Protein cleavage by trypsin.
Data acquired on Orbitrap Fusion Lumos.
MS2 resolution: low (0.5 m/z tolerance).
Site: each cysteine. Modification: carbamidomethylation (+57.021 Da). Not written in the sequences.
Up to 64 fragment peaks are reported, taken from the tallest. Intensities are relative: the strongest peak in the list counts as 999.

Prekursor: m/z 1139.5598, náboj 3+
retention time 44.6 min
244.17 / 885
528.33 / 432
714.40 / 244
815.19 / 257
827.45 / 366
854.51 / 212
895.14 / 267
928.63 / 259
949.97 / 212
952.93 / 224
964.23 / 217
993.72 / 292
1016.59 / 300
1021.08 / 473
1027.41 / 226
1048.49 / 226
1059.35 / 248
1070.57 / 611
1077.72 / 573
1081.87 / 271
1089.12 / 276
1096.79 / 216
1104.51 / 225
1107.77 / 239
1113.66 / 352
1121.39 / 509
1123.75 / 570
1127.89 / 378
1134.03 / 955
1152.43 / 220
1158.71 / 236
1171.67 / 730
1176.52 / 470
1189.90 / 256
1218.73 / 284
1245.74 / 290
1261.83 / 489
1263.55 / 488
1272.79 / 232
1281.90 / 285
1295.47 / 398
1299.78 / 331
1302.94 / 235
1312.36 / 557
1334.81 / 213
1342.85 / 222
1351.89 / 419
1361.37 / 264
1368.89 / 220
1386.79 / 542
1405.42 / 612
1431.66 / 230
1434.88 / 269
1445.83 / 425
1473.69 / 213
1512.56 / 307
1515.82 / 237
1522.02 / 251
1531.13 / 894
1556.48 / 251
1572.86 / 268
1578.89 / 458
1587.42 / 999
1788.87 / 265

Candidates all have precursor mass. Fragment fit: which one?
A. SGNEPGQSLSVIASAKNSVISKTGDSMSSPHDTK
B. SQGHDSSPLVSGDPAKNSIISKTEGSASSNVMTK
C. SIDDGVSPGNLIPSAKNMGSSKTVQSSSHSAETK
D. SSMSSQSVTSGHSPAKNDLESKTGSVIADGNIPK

Answer: D
Counting the matched b and y ions gives 3 for A, 4 for B, 2 for C and 33 for D.

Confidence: almost certain
Ion assignments:
* 1587.42 = b32 2+
* 1531.13 = b31 2+
* 244.17 = y2
* 1171.67 = y12
* 1405.42 = y28 2+
* 1070.57 = y11
* 1077.72 = y21 2+
* 1123.75 = b22 2+
* 1312.36 = y26 2+
* 1386.79 = y14
* 1121.39 = y22 2+
* 1261.83 = y25 2+
* 1263.55 = b13
* 1021.08 = b31 3+
* 1176.52 = b12
* 528.33 = y5
* 1295.47 = b26 2+
* 827.45 = y8
* 1299.78 = y13
* 1512.56 = y30 2+
* 993.72 = y19 2+
* 1081.87 = y32 3+
* 895.14 = b18 2+
* 1788.87 = b18
* 815.19 = y16 2+
* 1189.90 = y23 2+
* 1556.48 = y31 2+
* 1059.35 = b21 2+
* 714.40 = y7
* 1515.82 = y15
* 1431.66 = b15
* 1473.69 = b30 2+